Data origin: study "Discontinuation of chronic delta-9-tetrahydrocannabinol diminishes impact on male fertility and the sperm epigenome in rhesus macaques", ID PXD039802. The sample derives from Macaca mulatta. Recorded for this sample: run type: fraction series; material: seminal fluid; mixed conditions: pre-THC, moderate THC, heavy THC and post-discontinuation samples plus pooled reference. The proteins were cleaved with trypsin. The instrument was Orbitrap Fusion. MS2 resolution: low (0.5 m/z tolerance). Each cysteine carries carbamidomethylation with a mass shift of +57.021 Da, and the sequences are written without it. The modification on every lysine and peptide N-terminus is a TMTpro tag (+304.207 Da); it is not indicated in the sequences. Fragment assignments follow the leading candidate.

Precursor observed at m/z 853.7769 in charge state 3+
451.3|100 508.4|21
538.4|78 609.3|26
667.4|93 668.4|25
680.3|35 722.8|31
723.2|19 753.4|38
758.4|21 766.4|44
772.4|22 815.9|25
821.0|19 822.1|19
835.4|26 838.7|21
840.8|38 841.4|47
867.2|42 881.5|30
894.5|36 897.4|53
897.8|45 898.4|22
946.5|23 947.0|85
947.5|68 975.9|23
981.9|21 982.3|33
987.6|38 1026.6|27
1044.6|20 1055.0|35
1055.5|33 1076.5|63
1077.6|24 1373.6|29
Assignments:
- 451.3: y1 +K
- 538.4: y2 +S
- 667.4: y3 +E
- 766.4: y4 +V
- 1044.6: y6 +DY
- 680.3: b3 +DEM
- 1076.5: b7
- 1373.6: b10 +PSL
- 722.8: b11 2+ +A
- 758.4: b12 2+ +A
- 815.9: b13 2+ +D
- 897.4: b14 2+ +Y
- 947.0: b15 2+ +V
- 1055.0: b17 2+ +ES
- 1026.6: y6-H2O
- 668.4: y3 iso1
- 1077.6: b7 iso1
Top candidate: DEMPADLPSLAADYVESK
Chance of being right: 90%
Not ruled out: none
Modified residues: only the fixed ones; Elemental formula: C100[13C]14H181N21[15N]4O38S; Bonds covered: 10 of 17; Termini: one end was not made by the enzyme